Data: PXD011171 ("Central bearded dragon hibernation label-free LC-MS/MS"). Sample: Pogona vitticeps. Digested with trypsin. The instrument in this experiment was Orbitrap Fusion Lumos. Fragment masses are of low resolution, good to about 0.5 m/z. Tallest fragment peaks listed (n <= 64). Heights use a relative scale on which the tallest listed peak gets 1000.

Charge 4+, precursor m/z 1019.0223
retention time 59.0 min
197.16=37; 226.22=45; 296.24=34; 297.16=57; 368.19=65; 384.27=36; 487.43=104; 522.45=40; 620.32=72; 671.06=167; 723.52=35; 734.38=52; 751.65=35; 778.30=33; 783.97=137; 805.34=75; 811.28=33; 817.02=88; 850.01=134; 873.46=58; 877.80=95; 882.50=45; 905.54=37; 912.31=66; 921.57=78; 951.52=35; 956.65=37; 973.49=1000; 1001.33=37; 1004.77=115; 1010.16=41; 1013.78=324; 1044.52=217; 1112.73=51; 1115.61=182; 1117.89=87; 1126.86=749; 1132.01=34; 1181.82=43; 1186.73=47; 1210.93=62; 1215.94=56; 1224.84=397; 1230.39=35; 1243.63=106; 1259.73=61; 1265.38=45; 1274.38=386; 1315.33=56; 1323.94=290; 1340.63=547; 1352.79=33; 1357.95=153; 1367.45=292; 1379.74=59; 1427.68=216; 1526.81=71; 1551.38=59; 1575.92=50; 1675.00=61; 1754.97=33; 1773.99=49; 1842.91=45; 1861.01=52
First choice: WPAGTSSWPGYVRPLVSPSPEPVVVSPGAAAPAANPAYNR
Posterior probability: 90%
Not ruled out: nothing close
PTMs: none
Elemental formula: C187H278N50O53
Monoisotopic mass: 4072.0595 Da
Protein: Heat shock protein beta-1 (HSPB1, A0A6J0UIY8)
Protein positions: 45-84
Organism: Pogona vitticeps
Fragment ions: y5 620.32; y6 734.38; y7 805.34; y9 973.49; y9++ 487.43; y10 1044.52; y11 1115.61; y12 1186.73; y13 1243.63; y14 1340.63; y14++ 671.06; y15 1427.68; y16 1526.81; b8 873.46; b13++ 723.52; b16 1754.97; b16++ 877.80; b17++ 921.57; b19++ 1013.78; b21++ 1126.86; b23++ 1224.84; b24++ 1274.38; b25++ 1323.94; b26++ 1367.45; a4 384.27; b21-H2O++ or b21-NH3++ 1117.89